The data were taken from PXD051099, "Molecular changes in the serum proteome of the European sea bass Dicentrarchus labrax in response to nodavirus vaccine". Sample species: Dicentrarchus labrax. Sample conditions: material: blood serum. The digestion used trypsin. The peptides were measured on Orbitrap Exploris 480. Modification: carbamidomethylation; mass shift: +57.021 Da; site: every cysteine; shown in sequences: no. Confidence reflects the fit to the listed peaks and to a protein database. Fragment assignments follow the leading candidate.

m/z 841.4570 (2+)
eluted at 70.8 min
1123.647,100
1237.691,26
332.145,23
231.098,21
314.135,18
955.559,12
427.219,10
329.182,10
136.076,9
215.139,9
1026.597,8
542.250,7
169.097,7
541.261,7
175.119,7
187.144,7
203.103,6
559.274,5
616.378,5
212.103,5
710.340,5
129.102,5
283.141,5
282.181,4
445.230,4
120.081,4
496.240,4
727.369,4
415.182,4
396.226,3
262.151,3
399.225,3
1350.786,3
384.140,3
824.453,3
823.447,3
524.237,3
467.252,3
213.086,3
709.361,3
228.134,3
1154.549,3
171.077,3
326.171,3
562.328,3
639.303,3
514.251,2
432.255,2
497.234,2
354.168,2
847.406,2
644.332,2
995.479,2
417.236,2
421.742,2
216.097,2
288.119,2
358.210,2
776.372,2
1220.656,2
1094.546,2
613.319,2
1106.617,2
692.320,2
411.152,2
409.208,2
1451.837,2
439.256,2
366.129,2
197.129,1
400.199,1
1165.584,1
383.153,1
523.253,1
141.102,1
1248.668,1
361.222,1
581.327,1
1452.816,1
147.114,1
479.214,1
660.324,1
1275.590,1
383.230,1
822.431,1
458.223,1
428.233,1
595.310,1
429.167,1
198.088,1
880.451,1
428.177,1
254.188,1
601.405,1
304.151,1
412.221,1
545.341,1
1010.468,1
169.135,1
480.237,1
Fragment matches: 175.119: y1 +R, 262.151: y2 +S, 361.222: y3 +V, 432.255: y4 +A, 545.341: y5 +L, 616.378: y6 +A, 421.742: y8^2 +PE, 955.559: y9 +I, 1026.597: y10 +A, 1123.647: y11 +P, 562.328: y11^2, 1237.691: y12 +N, 1350.786: y13 +L, 231.098: b2 +TE, 332.145: b3 +T, 445.230: b4 +L, 559.274: b5 +N, 727.369: b7 +PA, 1106.617: y11-NH3, 1220.656: y12-NH3, 213.086: b2-H2O, 314.135: b3-H2O, 427.219: b4-H2O, 541.261: b5-H2O, 542.250: b5-NH3, 639.303: b6-NH3, 710.340: b7-NH3, 822.431: b8-H2O, 203.103: a2, 304.151: a3, 417.236: a4, 141.102: int. PA-CO, 169.097: int. PA, 187.144: int. TL-CO, 197.129: int. TL-H2O, 212.103: int. NP, 215.139: int. TL, 228.134: int. LN, 282.181: int. PAI, 283.141: int. NPA, 329.182: int. TLN, 396.226: int. LNPA, 458.223: int. ETLN, 581.327: int. PEALAV
Matches: {"TETLNPAIPEALAVSR": "confident, 99%"}
Mods: none; Elemental formula: C73H124N20O25; Monoisotopic mass: 1680.9046 Da; Mass error: -3.1 ppm; Intensity explained: 75%; Protein: Vitellogenin domain-containing protein (apobb.1, A0A8C4GX89); Position in protein: 344-359; Organism: Dicentrarchus labrax; Precursor neutral mass: 1680.899 Da; Residues the ladder does not order: T1-E2, P9-E10